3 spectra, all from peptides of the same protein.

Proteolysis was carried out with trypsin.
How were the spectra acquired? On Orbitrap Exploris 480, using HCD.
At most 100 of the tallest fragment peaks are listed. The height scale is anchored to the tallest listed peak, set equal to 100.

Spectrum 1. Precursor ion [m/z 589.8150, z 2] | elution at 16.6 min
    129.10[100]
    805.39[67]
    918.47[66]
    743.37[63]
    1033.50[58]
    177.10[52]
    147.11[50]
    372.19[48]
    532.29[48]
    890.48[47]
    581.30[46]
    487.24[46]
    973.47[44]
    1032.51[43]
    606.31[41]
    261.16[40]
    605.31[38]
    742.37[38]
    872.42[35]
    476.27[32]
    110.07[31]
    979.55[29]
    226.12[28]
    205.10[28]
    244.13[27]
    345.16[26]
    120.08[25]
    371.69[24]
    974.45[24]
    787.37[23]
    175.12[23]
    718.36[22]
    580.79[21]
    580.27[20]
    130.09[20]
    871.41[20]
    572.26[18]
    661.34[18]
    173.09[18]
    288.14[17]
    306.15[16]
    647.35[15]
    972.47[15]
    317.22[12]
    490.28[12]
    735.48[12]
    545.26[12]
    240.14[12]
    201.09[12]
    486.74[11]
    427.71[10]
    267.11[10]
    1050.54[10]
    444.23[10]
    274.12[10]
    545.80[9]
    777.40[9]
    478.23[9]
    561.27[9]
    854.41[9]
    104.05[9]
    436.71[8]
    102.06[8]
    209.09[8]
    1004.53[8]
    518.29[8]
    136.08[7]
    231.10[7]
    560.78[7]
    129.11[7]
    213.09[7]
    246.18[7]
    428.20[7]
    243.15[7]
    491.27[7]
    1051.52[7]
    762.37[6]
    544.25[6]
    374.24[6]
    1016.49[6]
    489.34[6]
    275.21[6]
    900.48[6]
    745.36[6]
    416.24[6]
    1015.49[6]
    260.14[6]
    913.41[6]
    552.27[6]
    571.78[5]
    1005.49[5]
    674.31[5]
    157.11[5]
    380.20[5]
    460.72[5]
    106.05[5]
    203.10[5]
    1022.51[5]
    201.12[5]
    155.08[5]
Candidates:
  RFIDEGSLNK - 0.99
Peak identities:
  102.06 imm(E)
  120.08 imm(F)
  129.10 y1-H2O
  129.11 a1
  130.09 y1-NH3
  147.11 y1
  243.15 y2-H2O
  244.13 y2-NH3
  261.16 y2
  372.19 internal GSLN
  374.24 y3
  518.29 y5
  532.29 b4
  581.30 prec-NH3++
  647.35 y6
  661.34 b5
  718.36 b6
  762.37 y7
  777.40 a7
  787.37 b7-H2O
  805.39 b7
  890.48 a8
  900.48 b8-H2O
  918.47 b8
  1004.53 y9-H2O
  1005.49 y9-NH3
  1015.49 b9-NH3
  1016.49 b9-NH3 13C
  1022.51 y9
  1032.51 b9
Likely also present: GFTEHEGIMR, charge 2, m/z 588.78; its peaks: y1 175.12, b2 205.10, y4 476.27, y5 605.31, y6 742.37, y7 871.41

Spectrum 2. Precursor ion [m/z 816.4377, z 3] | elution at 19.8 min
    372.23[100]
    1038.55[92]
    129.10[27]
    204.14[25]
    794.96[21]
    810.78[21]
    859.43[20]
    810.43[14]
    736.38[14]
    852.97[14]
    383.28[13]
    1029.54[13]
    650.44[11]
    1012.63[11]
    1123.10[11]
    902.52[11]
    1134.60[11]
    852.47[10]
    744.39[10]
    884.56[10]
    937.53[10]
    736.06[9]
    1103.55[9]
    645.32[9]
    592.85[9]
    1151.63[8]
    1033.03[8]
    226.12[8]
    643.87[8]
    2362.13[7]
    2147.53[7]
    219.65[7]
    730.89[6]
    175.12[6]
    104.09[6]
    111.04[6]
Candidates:
  IIRPAVYAKGDEFKDVASDPAGK - 0.99
Peak identities:
  129.10 y1-H2O
  204.14 y2
  226.12 internal PAG
  372.23 y4
  383.28 b3
  592.85 b11++
  645.32 y7
  650.44 b6
  730.89 b13++
  744.39 y8
  794.96 b14++
  810.43 prec-H2O+++
  810.78 prec-NH3+++
  852.47 b15++
  852.97 b15++ 13C
  859.43 y9
  884.56 b8
  937.53 b17++
  1012.63 b9
  1029.54 b19-H2O++
  1033.03 y20++
  1038.55 b19++
  1134.60 y11

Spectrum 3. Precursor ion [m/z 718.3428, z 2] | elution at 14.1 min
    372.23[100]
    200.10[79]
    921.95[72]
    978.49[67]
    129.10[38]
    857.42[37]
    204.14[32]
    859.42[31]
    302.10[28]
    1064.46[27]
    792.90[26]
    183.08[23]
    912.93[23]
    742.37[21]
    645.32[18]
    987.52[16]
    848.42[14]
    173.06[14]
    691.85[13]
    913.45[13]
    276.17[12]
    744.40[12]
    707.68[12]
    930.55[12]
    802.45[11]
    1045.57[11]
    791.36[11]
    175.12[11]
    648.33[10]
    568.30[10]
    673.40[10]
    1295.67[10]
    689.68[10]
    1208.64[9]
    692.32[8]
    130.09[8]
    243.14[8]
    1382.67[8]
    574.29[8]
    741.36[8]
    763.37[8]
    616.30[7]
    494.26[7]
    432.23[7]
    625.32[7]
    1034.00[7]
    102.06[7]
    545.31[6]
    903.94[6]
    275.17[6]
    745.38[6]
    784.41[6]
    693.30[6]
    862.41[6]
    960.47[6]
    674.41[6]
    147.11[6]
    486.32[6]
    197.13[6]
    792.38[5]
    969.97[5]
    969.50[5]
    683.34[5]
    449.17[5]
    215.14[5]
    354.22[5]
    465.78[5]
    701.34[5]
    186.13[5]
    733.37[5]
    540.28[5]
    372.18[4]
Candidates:
  GDEFKDVASDPAGK - 0.99
Peak identities:
  102.06 imm(E)
  129.10 y1-H2O
  130.09 y1-NH3
  147.11 y1
  173.06 b2
  186.13 y2-H2O
  204.14 y2
  275.17 y3
  302.10 b3
  354.22 y4-H2O
  372.23 y4
  449.17 b4
  494.26 y10++
  574.29 y6
  645.32 y7
  744.40 y8
  791.36 b7
  859.42 y9
  862.41 b8
  969.50 y10-H2O
  987.52 y10
  1064.46 b10
Likely also present: AQIEETTSSYDKEKLQER, charge 3, m/z 719.03; its peaks: y1 175.12, b2 200.10, y4 545.31, y6 802.45, y7 930.55, y8 1045.57, y9 1208.64, y10 1295.67

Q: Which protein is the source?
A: Cytidyltransferase (C3Y92_20335, A0A4V0YRF5, Solidesulfovibrio carbinolicus).

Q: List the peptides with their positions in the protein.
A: IIRPAVYAKGDEFKDVASDPAGK (107-129), GDEFKDVASDPAGK (116-129), RFIDEGSLNK (292-301).

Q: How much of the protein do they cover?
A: The protein has 509 residues and they cover 33 of them (6%).